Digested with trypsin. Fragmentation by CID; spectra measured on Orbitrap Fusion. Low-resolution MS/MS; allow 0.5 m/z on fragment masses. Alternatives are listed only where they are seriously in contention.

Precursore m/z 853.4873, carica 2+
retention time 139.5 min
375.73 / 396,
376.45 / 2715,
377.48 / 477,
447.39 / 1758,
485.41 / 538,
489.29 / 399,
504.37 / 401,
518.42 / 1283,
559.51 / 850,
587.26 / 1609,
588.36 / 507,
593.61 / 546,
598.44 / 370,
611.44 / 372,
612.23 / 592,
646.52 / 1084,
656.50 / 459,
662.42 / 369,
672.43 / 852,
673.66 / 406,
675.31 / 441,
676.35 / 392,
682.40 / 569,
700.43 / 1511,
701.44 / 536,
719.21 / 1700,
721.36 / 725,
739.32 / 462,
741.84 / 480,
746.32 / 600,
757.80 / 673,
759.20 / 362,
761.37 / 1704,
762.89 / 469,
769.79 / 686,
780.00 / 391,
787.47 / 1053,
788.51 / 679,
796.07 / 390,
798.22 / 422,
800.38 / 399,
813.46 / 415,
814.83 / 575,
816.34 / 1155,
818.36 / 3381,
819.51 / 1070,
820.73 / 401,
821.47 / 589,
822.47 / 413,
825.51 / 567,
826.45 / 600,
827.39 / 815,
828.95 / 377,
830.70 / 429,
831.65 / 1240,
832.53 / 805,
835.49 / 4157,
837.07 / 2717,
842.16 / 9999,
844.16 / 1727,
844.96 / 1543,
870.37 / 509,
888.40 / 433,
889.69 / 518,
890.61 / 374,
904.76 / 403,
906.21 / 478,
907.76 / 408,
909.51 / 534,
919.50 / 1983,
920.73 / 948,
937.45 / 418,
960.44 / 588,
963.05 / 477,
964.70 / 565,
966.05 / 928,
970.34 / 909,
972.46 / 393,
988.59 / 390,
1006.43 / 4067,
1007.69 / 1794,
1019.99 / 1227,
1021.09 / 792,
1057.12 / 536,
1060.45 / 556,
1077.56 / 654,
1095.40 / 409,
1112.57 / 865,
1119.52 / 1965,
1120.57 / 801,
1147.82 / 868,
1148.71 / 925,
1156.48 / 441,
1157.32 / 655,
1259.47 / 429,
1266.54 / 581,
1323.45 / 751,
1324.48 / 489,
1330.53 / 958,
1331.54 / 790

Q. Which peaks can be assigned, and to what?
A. y1 +K[+229.1629] 376.45, y2 +A 447.39, y3 +A 518.42, y4 +Q 646.52, y5 +D 761.37, y6 +G 818.36, y7 +T 919.50, y8 +S 1006.43, y9 +L 1119.52, y12^2 +LGF 719.21, b6 587.26, b7 +L 700.43, b8 +S 787.47, b9 +T 888.40, b11 +GD 1060.45, b14 +QAA 1330.53, y6-H2O 800.38, y8-H2O 988.59, b7-H2O 682.40, a7 672.43, y1 13C 377.48, b6 13C 588.36, b7 13C 701.44, b8 13C 788.51, y6 13C 819.51, y9 13C 1120.57, b14 13C 1331.54

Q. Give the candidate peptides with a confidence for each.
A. LGVLGFLSTGDQAAK[+229.1629]
Estimated confidence: 99%

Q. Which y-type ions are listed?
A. y1, y2, y3, y4, y5, y6, y7, y8, y9 and y12.

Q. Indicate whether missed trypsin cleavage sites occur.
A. Missed sites: 0.

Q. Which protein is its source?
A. Neuroligin-1 (Nlgn1, Q99K10), residues 232 to 246; the same sequence is also encoded elsewhere (other genes: 3).